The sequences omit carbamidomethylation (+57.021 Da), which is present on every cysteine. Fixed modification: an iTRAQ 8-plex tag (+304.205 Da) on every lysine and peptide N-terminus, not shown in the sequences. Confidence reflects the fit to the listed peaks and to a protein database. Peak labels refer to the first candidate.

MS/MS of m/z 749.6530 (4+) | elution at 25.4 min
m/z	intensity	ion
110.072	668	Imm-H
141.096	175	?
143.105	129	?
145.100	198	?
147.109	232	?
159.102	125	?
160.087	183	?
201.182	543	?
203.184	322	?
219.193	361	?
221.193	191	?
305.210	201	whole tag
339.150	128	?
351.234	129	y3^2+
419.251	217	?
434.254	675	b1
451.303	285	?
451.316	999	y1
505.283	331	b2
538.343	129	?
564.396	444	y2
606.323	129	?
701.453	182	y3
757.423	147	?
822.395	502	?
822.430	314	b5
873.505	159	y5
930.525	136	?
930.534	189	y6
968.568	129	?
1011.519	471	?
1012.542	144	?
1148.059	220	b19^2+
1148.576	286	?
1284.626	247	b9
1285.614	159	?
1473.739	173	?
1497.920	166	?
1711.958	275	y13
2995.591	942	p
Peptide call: EATTDFTVDSRPLTQVGGDHIK (0.90)
Formula: C116[13C]14H211N35[15N]2O43
Precursor error: -1.4 ppm
Observed mass: 2994.583 Da

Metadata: Source organism: Mus musculus. The sample: material: cultured fibroblast cells; time: 24 h treatment; medium: DMEM with 10% fetal bovine serum; mixed in run: normal NIH-3T3 and Ras-transformed NIH-3T3 cells treated with vehicle (DMSO), geldanamycin, PU-H71 or pochoxime A. For digestion, trypsin was used. Acquired on TripleTOF 5600.